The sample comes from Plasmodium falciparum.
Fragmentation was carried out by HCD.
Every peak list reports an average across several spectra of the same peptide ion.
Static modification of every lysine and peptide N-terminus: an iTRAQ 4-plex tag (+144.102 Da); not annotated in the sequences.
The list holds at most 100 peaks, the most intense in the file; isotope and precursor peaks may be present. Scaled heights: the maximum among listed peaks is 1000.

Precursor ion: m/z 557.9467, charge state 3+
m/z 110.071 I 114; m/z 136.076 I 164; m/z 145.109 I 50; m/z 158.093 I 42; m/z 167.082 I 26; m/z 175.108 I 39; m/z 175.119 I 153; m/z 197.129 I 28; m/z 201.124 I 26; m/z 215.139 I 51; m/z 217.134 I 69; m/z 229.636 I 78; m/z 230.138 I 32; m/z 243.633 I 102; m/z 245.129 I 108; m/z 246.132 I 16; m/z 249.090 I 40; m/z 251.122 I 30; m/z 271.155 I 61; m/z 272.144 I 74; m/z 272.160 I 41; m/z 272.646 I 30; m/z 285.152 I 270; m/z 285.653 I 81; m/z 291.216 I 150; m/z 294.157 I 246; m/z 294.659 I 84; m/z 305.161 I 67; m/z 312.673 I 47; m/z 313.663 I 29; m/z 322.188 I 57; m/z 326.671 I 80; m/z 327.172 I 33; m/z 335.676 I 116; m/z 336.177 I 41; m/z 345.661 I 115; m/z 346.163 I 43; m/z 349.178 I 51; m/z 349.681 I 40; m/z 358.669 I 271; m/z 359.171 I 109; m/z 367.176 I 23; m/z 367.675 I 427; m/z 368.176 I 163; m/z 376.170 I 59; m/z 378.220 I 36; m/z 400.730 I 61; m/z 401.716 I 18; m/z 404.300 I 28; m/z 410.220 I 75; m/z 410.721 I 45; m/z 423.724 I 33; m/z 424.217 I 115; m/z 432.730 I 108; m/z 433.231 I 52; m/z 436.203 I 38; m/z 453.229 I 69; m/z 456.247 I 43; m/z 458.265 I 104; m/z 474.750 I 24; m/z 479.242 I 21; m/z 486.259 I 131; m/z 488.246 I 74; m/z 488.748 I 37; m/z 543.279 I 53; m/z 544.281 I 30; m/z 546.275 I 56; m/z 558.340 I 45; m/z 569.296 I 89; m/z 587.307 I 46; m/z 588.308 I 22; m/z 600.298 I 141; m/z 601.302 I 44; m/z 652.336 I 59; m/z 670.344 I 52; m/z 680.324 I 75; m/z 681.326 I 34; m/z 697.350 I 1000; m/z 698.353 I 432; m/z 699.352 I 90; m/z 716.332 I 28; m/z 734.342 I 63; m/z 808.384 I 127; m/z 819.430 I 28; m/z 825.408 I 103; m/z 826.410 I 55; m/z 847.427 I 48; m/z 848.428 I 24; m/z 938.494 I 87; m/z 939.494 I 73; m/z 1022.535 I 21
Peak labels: y1 +R 175.12, y2 +F 322.19, y3 +M 453.23, y4 +F 600.30, y5 +P 697.35, y5(2+) 349.18, y6 +Q 825.41, y7 +L 938.49, b3 +FGH 486.26, b3(2+) 243.63, b4 +T 587.31, b4(2+) 294.16, b5 +M[Oxidation] 734.34, b5(2+) 367.68, b6 +L 847.43, b6(2+) 424.22, b7(2+) +Q 488.25, y1-NH3 158.09, y2-NH3 305.16, y3-NH3 436.20, y5-NH3 680.32, y6-NH3 808.38, b4-H2O 569.30, b4-H2O(2+) 285.15, b5-CH4SO 670.34, b5-H2O 716.33, b5-H2O(2+) 358.67, b7-H2O(2+) 479.24, a3 458.27, a6 819.43, int PF-CO 217.13, int PF 245.13, int TM[Oxidation] 249.09, int PFM 376.17, imm H 110.07, tag ion 145.11, int PF iso1 246.13, b4-H2O(2+) iso1 285.65, b4(2+) iso1 294.66, y5(2+) iso1 349.68, b5-H2O(2+) iso1 359.17, b5(2+) iso1 368.18, b7(2+) iso1 488.75, b4 iso1 588.31, y4 iso1 601.30, y5-NH3 iso1 681.33, y5 iso1 698.35, y5 iso2 699.35, y6 iso1 826.41, b6 iso1 848.43, y7 iso1 939.49
Candidates:
#1 FGHTM[Oxidation]LQPFMFR (0.99)
Elemental formula: C75[13C]3H114N19[15N]O17S2
Calculated monoisotopic mass: 1670.8183 Da
Backbone bonds with an ion: 9 of 11
Residues whose order the peaks leave open: F1-H3